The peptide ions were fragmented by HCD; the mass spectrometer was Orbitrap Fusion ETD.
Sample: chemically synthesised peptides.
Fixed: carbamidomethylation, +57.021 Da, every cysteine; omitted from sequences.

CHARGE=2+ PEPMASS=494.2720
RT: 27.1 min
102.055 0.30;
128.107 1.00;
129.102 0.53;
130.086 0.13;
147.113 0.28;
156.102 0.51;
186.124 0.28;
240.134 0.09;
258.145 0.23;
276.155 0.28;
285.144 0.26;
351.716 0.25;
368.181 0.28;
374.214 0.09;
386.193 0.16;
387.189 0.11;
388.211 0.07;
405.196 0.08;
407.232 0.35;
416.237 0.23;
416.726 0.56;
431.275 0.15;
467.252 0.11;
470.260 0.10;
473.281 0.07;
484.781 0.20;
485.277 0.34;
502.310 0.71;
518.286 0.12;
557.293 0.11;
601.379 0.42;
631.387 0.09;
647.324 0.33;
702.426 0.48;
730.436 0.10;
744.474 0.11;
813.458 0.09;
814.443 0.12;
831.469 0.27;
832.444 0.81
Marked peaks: y1 at 147.113; y2 at 276.155; y3 at 405.196; y4 at 518.286; y5 at 647.324; y6(2+) at 388.211; y7 at 832.444; y7(2+) at 416.726; b1 at 156.102; b4 at 470.260; y1-H2O at 129.102; y1-NH3 at 130.086; y2-H2O at 258.145; y3-H2O at 387.189; y7-H2O at 814.443; a1 at 128.107; internal GK at 186.124; imm(E) at 102.055
Top hit: [Acetyl]-IGKEIEEK (confidence 0.90)
Modifications: acetylation on the N-terminus
Formula: C43H74N10O16
Calculated mass: 986.5284 Da
Precursor error: +1.0 ppm
Explained intensity: 54%
Measured neutral mass: 986.529 Da